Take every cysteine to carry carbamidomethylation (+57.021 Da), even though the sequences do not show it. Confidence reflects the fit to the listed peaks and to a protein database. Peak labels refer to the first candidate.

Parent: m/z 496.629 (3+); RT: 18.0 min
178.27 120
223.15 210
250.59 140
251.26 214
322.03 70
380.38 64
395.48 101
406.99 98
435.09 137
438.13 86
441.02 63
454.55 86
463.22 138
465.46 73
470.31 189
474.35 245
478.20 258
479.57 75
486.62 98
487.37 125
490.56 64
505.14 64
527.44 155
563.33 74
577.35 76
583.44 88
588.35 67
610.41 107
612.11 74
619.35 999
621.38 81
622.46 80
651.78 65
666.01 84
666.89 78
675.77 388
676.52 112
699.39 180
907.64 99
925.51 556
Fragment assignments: 470.31 y4, 699.39 y7 +GTA, 925.51 y9 +PE, 463.22 y9²⁺, 527.44 y10²⁺ +K, 619.35 y12²⁺ +AL, 675.77 y13²⁺ +I, 251.26 b2 +HI, 563.33 b5 +ALK, 395.48 b7²⁺ +PE, 474.35 b9²⁺ +GT, 610.41 y12-H2O²⁺, 465.46 b9-H2O²⁺, 223.15 a2
Leading candidate: HIALKPEGTAPVVR (very high, 99%)
Chemical formula: C67H114N20O18 | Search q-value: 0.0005 | Source protein: Histidine--tRNA ligase (hisS, A0A2T5IKC9) | Location: 74-87

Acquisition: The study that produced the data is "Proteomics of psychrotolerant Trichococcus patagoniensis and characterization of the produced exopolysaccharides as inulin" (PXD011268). Source organism: Trichococcus patagoniensis. The sample: strain: DSM 18806T; material: cells; treatment: growth at 30 °C; extract: French press lysate, in-gel tryptic digest; fraction: gel slice b. The peptides result from digestion with trypsin. How were the spectra acquired? On LTQ Orbitrap, using CID. Fragment m/z values are accurate only to about 0.5.